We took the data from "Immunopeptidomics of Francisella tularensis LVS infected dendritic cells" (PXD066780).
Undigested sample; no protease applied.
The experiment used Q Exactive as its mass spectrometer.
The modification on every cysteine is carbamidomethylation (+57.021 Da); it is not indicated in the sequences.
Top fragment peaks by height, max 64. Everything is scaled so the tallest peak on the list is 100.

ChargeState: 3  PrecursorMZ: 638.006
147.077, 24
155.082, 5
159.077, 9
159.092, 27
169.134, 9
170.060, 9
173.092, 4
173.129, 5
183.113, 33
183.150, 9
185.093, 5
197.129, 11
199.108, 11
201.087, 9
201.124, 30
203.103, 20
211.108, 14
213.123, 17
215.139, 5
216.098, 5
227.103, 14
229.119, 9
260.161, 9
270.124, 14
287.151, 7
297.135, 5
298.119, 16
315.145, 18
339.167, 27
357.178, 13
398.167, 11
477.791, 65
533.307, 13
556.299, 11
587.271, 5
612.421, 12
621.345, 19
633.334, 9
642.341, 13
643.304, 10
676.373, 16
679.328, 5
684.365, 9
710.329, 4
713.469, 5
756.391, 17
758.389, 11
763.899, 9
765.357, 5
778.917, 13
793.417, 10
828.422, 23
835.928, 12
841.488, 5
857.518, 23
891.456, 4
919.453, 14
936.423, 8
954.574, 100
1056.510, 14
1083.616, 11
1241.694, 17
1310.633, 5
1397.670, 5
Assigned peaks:
155.08	PG internal
159.08	SA internal
159.09	imm(W)
173.09	AE-CO internal
199.11	TP internal
201.09	AE internal
201.12	a2
211.11	b2-H2O
216.10	QS internal
227.10	EP internal
229.12	b2
287.15	QW-CO internal
315.15	QW internal
339.17	b3-H2O
357.18	b3
477.79	y9^2
533.31	y10-H2O^2
612.42	y5
621.35	y12^2
676.37	y13-H2O^2
713.47	y6
857.52	y8
954.57	y9
1083.62	y10
1241.69	y12
Putative peptide: EVQWQSAEPGSTPRKVL
Chance of being right: 99%
Close rivals: nothing close
PTMs: none; Formula: C84H134N24O27; Theoretical neutral mass: 1910.9850 Da; Bonds covered: 8 of 16; Organism: Mus musculus; Measured neutral mass: 1910.996 Da; Residues whose order the peaks leave open: E1-V2, W4-Q5, S6-A7, G10-S11, P13-L17